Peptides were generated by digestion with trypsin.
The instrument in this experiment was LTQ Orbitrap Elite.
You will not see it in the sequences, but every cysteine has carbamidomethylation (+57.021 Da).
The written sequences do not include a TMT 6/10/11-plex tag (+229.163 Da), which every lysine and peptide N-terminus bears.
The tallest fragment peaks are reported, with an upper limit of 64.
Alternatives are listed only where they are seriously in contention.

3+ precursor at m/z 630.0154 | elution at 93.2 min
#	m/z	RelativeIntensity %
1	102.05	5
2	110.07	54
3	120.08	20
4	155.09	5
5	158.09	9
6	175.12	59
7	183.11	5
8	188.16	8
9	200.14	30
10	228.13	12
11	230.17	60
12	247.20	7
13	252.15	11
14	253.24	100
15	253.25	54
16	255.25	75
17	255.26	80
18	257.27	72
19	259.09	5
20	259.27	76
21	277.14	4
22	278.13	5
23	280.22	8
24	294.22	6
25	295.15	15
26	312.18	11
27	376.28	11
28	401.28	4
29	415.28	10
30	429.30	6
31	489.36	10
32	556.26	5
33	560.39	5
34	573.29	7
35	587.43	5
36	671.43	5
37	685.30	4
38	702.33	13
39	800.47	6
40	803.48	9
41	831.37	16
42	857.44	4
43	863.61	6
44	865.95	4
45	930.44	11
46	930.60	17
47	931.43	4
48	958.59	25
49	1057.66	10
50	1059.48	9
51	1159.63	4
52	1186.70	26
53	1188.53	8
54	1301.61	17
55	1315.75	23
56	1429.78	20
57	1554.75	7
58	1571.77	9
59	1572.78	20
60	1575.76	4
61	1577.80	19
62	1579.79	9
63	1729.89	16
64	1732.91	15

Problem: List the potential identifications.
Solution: KLEEVEENFHR 0.99

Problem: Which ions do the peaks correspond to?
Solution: 102.05 = Imm-E, 110.07 = Imm-H, 120.08 = Imm-F, 158.09 = y1-17, 175.12 = y1, 230.17 = whole tag, 294.22 = b1^2, 295.15 = y2-17, 312.18 = y2, 415.28 = b3^2, 556.26 = y4-17, 573.29 = y4, 587.43 = b1, 685.30 = y5-17, 702.33 = y5, 831.37 = y6, 930.44 = y7, 930.60 = a4, 958.59 = b4, 1057.66 = b5, 1059.48 = y8, 1186.70 = b6, 1188.53 = y9, 1301.61 = y10, 1315.75 = b7, 1429.78 = b8